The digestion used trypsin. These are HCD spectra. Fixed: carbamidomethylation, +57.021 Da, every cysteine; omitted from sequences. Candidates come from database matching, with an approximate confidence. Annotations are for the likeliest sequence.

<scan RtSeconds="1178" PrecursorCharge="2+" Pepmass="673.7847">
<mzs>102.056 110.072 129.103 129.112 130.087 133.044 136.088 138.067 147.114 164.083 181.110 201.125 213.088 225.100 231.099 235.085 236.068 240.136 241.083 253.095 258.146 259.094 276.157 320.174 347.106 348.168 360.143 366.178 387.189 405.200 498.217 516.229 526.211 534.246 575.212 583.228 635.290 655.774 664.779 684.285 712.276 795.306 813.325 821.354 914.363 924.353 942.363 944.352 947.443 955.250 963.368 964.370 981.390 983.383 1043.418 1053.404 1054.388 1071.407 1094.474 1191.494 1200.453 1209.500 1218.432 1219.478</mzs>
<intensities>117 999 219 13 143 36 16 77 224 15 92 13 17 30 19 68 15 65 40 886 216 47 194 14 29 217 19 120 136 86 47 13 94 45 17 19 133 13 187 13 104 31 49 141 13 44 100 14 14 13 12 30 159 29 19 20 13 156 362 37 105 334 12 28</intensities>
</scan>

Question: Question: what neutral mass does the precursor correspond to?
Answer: Multiplying (m/z − 1.00728) by 2 gives a neutral mass of 1345.555 Da.

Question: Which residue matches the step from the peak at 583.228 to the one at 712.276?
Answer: Here the gap is 129.048, a match for glutamate (E) with its residue mass of 129.043.

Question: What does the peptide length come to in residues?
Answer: The peptide has 11 residues.

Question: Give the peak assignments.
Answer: E immonium at 102.06, H immonium at 110.07, y1-H2O at 129.10, y1-NH3 at 130.09, C(cam) immonium at 133.04, y1 at 147.11, internal ET-H2O at 213.09, a2 at 225.10, internal ET at 231.10, b2-H2O at 235.09, b2-NH3 at 236.07, internal EE-H2O at 241.08, b2 at 253.10, y2-H2O at 258.15, internal EE at 259.09, y2 at 276.16, internal CGE at 347.11, b3-H2O at 348.17, internal ETE at 360.14, b3 at 366.18, y3-H2O at 387.19, y3 at 405.20, a4 at 498.22, y4-H2O at 516.23, b4 at 526.21, y4 at 534.25, b5 at 583.23, y5 at 635.29, parent-H2O^2 at 664.78, a6 at 684.29, b6 at 712.28, b7-H2O at 795.31, b7 at 813.33, y7 at 821.35, b8-H2O at 924.35, b8 at 942.36, y8-H2O at 963.37, y8-NH3 at 964.37, y8 at 981.39, a9 at 1043.42, b9-H2O at 1053.40, b9-NH3 at 1054.39, b9 at 1071.41, y9 at 1094.47, y10-H2O at 1191.49, b10 at 1200.45, y10 at 1209.50

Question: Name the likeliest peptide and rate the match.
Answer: HN(+0.98)LCGETEEEK
Posterior probability: 0.99

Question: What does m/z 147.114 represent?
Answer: What appears at m/z 147.114 is y1, namely the last residue (K), charge 1+.